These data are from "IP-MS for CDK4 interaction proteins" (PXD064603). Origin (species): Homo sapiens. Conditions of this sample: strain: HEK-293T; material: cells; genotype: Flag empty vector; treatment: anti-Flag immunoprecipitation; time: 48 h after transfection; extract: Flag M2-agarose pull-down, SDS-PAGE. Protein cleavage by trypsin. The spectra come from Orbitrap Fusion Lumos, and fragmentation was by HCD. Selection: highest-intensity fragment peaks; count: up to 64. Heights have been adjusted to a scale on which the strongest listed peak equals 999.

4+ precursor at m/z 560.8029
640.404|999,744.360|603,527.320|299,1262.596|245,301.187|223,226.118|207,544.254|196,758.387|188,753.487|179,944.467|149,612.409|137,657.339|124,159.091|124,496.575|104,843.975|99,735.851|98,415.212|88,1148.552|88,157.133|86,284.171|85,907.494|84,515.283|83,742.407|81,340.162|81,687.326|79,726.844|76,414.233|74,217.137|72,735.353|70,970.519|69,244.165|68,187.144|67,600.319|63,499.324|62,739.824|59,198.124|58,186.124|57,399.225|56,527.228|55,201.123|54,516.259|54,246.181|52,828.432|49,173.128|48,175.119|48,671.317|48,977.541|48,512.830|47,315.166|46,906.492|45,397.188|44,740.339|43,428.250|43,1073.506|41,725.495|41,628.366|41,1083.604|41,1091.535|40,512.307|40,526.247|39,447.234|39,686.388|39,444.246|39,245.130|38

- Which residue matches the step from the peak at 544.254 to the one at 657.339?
  The gap comes to 113.085. The residue that fits is leucine or isoleucine (L/I), residue mass 113.084.

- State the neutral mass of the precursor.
  Take the m/z, subtract 1.00728, multiply what remains by 4, and you get 2239.182 Da.

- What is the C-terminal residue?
  The residue is lysine (K).

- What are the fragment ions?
  - 284.171: y_2
- 415.212: y_3
- 544.254: y_4
- 657.339: y_5
- 758.387: y_6
- 944.467: y_7
- 1091.535: y_8
- 1148.552: y_9
- 1262.596: y_10
- 744.360: y_12²⁺
- 496.575: y_12³⁺
- 186.124: b_2
- 315.166: b_3
- 414.233: b_4
- 527.320: b_5
- 640.404: b_6
- 753.487: b_7
- 526.247: y_4-H2O
- 527.228: y_4-NH3
- 687.326: y_11-NH3²⁺
- 735.353: y_12-H2O²⁺
- 735.851: y_12-NH3²⁺
- 499.324: a_5
- 612.409: a_6
- 725.495: a_7
- 198.124: internal-PQ-CO
- 226.118: internal-PQ
- 340.162: internal-PQN
- 399.225: internal-GEVL
- 159.091: imm. W

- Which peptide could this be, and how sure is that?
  {"KGEVLLIPQNGFWTLEMHK": 0.99}

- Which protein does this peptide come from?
  Butyrophilin subfamily 2 member A1 (BTN2A1, Q7KYR7), residues 410 to 428.

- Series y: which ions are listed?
  y2, y3, y4, y5, y6, y7, y8, y9, y10 and y12.